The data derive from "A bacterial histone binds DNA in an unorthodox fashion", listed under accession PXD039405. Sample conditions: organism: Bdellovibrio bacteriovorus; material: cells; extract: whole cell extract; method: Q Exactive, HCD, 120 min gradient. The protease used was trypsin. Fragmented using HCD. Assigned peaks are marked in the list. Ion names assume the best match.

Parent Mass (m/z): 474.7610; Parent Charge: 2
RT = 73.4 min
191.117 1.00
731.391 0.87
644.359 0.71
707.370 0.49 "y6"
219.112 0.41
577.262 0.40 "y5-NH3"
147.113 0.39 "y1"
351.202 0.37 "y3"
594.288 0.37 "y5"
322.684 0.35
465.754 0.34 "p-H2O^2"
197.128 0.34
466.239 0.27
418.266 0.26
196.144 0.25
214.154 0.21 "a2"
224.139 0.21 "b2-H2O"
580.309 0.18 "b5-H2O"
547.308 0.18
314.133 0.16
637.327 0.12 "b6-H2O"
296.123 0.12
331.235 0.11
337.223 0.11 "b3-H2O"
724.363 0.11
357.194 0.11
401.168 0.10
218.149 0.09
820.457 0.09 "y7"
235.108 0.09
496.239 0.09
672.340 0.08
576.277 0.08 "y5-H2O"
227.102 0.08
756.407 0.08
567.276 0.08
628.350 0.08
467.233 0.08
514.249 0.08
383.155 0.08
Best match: QLIQDGFK (99%)
Mods: none; Chemical formula: C43H69N11O13; Monoisotopic mass: 947.5076 Da; Explained intensity: 35%; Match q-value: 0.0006; Protein: GTP cyclohydrolase FolE2 (folE2, Q6MKE9); Taxon: Bdellovibrio bacteriovorus; Neutral mass: 947.507 Da; Residues the ladder does not order: Q4-D5, G6-F7